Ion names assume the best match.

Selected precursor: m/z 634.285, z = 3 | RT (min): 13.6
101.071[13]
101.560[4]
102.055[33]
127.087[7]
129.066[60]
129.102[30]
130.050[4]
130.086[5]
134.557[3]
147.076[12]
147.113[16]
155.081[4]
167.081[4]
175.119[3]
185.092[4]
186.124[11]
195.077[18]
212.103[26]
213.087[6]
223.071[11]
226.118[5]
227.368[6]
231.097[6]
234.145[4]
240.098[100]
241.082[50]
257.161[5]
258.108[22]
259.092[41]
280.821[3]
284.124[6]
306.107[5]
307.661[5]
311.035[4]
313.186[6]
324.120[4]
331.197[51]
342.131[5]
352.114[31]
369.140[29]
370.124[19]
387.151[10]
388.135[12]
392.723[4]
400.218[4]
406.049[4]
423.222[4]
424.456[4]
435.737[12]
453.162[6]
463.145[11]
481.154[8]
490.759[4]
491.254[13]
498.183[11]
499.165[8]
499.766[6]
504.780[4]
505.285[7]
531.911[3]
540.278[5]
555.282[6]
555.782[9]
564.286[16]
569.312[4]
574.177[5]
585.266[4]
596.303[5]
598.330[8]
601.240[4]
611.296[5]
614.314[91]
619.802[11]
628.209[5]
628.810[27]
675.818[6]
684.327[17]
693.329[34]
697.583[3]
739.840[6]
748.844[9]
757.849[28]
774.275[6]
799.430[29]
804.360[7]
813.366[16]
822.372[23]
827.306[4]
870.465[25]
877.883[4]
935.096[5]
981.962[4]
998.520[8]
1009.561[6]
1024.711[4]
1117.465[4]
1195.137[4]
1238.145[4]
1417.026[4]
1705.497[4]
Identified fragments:
imm. Q 101.071
a(1) 102.055
PG-CO internal 127.087
AG internal 129.066
y(1)-H2O 129.102
y(1)-NH3 130.086
y(1) 147.113
PG internal 155.081
PS-H2O internal 167.081
PS internal 185.092
GK internal 186.124
EE-CO internal 231.097
y(2) 234.145
b(2)-H2O 240.098
b(2)-NH3 241.082
AGK internal 257.161
b(2) 258.108
EE internal 259.092
PGE internal 284.124
y(6)²⁺ 307.661
y(3)-H2O 313.186
y(3) 331.197
b(3)-H2O 369.140
b(3)-NH3 370.124
b(3) 387.151
EEE internal 388.135
y(8)²⁺ 400.218
y(9)²⁺ 435.737
y(10)-H2O²⁺ 490.759
y(10)-NH3²⁺ 491.254
b(4)-H2O 498.183
b(4)-NH3 499.165
y(10)²⁺ 499.766
y(11)-H2O²⁺ 555.282
y(11)²⁺ 564.286
y(6)-H2O 596.303
y(6) 614.314
y(12)-H2O²⁺ 619.802
b(5)-NH3 628.209
y(12)²⁺ 628.810
y(13)-H2O²⁺ 684.327
y(13)²⁺ 693.329
y(14)-H2O²⁺ 748.844
y(14)²⁺ 757.849
b(6) 774.275
y(8) 799.430
y(15)-H2O²⁺ 813.366
y(15)²⁺ 822.372
y(9) 870.465
y(10) 998.520
Rank 1: EQEEEEEQAGKPGEPSK
Match probability: 99%
Molecular formula: C77H121N21O35
Monoisotopic mass: 1899.8334 Da
Explained intensity: 75%
Backbone bonds with an ion: 12 of 16
Source protein: Serrate RNA effector molecule homolog (SRRT, Q9BXP5)
Species: Homo sapiens
Neutral mass: 1899.833 Da
Specificity: one end was not made by the enzyme

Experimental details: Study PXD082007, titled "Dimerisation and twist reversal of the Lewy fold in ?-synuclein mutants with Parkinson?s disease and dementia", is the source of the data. Source species: Homo sapiens. The sample: material: brain; extract: sarkosyl-insoluble fraction; clinical group: Parkinson's disease; method: label-free LC-MS/MS, Q Exactive Plus. Proteolysis was carried out with trypsin. Note that fragmentation was by HCD.